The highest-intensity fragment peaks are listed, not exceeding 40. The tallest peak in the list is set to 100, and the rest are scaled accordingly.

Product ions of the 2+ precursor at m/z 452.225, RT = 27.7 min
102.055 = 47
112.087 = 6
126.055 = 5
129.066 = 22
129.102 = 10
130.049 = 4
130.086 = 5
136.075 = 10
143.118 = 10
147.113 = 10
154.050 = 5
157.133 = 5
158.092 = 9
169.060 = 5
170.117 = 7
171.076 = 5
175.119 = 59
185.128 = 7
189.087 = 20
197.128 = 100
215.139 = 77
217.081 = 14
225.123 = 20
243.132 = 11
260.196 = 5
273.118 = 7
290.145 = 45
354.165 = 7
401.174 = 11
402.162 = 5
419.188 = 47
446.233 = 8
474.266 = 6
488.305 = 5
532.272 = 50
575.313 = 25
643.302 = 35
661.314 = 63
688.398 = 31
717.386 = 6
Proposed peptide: EIELEDR, probability 0.98
PTMs: none
Calculated monoisotopic mass: 902.4345 Da
Explained intensity: 60%
Bonds covered: 5 of 6
Measured neutral mass: 902.435 Da
Peak identities:
a1: 102.06
imm R-NH3: 112.09
y1-NH3: 158.09
y1: 175.12
a2: 215.14
b2-H2O: 225.12
b2: 243.13
y2-NH3: 273.12
y2: 290.15
b3-H2O: 354.17
y3-H2O: 401.17
y3-NH3: 402.16
y3: 419.19
y4: 532.27
y5-H2O: 643.30
y5: 661.31

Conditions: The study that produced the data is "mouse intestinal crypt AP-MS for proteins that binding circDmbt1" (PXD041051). The sample material stems from Mus musculus. The protein sample was treated with trypsin for digestion. These are HCD spectra acquired on Q Exactive.